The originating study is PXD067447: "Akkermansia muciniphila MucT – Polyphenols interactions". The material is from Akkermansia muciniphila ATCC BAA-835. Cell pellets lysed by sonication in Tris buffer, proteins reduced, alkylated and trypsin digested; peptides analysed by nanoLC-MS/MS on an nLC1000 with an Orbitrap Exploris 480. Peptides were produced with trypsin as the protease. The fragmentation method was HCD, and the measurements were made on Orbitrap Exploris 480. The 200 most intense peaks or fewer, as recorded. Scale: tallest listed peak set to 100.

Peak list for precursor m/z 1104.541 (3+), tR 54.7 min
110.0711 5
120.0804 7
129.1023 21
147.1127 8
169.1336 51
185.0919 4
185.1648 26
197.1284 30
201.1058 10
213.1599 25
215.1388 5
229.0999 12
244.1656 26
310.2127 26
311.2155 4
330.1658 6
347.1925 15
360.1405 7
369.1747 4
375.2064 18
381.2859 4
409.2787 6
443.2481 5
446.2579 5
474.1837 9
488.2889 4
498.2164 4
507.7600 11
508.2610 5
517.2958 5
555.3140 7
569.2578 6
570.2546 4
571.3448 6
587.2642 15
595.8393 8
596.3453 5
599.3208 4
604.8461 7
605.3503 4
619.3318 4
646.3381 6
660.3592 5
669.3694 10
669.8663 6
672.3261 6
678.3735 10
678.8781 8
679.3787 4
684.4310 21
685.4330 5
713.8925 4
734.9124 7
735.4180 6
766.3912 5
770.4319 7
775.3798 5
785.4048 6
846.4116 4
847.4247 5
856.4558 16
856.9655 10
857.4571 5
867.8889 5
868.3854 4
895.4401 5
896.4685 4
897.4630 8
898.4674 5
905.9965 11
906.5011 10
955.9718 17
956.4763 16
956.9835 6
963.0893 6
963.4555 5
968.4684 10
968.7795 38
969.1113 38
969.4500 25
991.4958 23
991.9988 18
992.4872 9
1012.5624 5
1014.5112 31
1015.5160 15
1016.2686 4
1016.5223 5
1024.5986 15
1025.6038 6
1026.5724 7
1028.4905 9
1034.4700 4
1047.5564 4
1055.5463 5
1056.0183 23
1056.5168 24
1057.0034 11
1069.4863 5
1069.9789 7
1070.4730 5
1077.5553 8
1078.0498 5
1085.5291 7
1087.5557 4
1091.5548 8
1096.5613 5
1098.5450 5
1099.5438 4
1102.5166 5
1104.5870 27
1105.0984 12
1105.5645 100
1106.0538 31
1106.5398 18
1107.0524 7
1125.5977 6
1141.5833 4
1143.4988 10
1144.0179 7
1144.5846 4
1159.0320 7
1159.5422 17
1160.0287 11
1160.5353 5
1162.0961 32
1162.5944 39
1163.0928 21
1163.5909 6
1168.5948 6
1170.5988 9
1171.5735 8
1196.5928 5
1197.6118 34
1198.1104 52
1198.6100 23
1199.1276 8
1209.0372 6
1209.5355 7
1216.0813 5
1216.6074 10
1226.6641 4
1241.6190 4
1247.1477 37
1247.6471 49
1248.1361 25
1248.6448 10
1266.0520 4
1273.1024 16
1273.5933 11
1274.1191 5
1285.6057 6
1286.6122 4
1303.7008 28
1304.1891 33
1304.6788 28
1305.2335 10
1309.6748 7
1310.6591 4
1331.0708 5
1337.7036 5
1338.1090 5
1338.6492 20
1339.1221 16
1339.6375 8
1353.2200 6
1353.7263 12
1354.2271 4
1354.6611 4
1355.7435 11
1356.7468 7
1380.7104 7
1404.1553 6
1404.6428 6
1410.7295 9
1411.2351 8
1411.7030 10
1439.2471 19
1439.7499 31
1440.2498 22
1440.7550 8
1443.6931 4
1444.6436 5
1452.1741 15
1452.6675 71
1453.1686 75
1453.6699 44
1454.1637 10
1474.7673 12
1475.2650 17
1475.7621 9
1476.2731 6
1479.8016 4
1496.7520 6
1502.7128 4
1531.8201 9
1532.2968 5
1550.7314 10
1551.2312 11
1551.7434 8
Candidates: {"VLPVPMMNIIN[Ammonia-loss]GGAHSDSPIDFQEFMIMPK": "very low, 25%", "VLPVPMMN[Ammonia-loss]IINGGAHSDSPIDFQEFMIMPK": "very low, 10%", "something unlisted": "moderate, 65%"}
Positional isomers that this scan does not fully resolve.
Peaks accounted for for the first candidate: y1 +K at 147.1127, y2 +P at 244.1656, y3 +M at 375.2064, y4 +I at 488.2889, y5 +M at 619.3318, y6 +F at 766.3912, y7 +E at 895.4401, y10 +DFQ at 1285.6057, y21 2+ at 1159.0320, y24 2+ +MNI at 1338.1090, y26 2+ +PM at 1452.1741, b2 +VL at 213.1599, b3 +P at 310.2127, b4 +V at 409.2787, y1-H2O at 129.1023, b26-NH3 2+ at 1404.1553, a2 at 185.1648, a4 at 381.2859, precursor-H2O 3+ at 1098.5450, immonium H at 110.0711, immonium F at 120.0804, b3 M+1 at 311.2155, y21 2+ M+1 at 1159.5422, y10 M+1 at 1286.6122